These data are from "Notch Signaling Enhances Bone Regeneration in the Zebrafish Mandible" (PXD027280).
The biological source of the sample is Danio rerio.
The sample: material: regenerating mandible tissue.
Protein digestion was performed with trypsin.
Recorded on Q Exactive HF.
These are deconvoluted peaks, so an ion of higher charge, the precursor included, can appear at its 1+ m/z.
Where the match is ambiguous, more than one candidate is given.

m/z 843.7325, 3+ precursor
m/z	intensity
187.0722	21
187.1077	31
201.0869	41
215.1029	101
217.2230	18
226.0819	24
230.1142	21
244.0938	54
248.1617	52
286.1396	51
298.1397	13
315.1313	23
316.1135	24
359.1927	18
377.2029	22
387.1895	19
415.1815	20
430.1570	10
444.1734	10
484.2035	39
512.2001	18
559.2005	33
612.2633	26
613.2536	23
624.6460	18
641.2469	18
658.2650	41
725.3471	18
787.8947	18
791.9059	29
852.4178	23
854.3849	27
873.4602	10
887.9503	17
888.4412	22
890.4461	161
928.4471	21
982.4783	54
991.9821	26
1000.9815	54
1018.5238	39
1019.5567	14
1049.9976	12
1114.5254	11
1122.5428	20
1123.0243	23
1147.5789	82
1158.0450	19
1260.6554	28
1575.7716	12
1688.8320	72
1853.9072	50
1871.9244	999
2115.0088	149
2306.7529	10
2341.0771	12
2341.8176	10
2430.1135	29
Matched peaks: 248.16: y2+ +TK, 377.20: y3+ +E, 890.45: y8+, 1147.58: y10+ +EK, 1260.66: y11+ +I, 787.89: y14++ +GEQ, 852.42: y15++ +E, 887.95: y16++ +A, 1871.92: y17+ +P, 1000.98: y18++ +E, 2115.01: y19+ +N, 1122.54: y20++ +E, 1158.05: y21++ +A, 2430.11: y22+ +D, 215.10: b2+ +VD, 286.14: b3+ +A, 415.18: b4+ +E, 658.27: b6+ +NE, 359.19: y3-H2O+, 1853.91: y17-H2O+, 991.98: y18-H2O++, 512.20: b5-NH3+, 641.25: b6-NH3+, 187.11: a2+, 387.19: a4+, 187.07: int DA, 201.09: int AE, 226.08: int EN-H2O, 244.09: int EN, 298.14: int EPA, 315.13: int AEN, 316.11: int DAE, 430.16: int DAEN, 444.17: int AENE, 484.20: int PAEGE, 612.26: int PAEGEQ
Top candidate: VDAENEPAEGEQIEKPSETVETK - confident, 99%
Modifications: none
Elemental formula: C105H169N27O45
Monoisotopic mass: 2528.1766 Da
Precursor mass error: -0.4 ppm
Share of listed intensity explained: 82%
Bond coverage: 14 of 22
Taxon: Danio rerio